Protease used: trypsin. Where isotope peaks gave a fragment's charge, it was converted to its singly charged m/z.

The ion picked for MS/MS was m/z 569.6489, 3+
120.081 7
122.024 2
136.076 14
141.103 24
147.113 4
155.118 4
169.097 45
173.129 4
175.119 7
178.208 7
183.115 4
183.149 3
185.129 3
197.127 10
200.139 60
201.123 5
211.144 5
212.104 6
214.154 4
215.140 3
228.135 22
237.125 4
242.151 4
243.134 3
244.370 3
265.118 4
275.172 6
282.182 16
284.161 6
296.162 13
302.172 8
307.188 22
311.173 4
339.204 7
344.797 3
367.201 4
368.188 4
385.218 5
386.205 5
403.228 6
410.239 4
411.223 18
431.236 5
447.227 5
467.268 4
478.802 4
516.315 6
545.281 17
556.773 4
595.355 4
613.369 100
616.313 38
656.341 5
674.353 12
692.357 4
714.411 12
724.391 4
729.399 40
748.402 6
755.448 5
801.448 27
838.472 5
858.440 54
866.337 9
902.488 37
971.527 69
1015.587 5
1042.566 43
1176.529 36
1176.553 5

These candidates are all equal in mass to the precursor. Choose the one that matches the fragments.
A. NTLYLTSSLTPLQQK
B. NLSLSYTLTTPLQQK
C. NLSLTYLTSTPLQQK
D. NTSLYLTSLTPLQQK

Final answer: C, NLSLTYLTSTPLQQK.

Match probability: 99%
Peaks accounted for: 136.076 -> imm. Y, 147.113 -> y1, 200.139 -> a2, 228.135 -> b2, 275.172 -> y2, 284.161 -> int. SLT-H2O, 302.172 -> int. SLT, 307.188 -> y5++, 339.204 -> int. PLQ, 385.218 -> y3-H2O, 386.205 -> y3-NH3, 403.228 -> y3, 410.239 -> b4-H2O, 411.223 -> b4-NH3, 516.315 -> y4, 613.369 -> y5, 674.353 -> b6-H2O, 692.357 -> b6, 714.411 -> y6, 801.448 -> y7, 902.488 -> y8, 1015.587 -> y9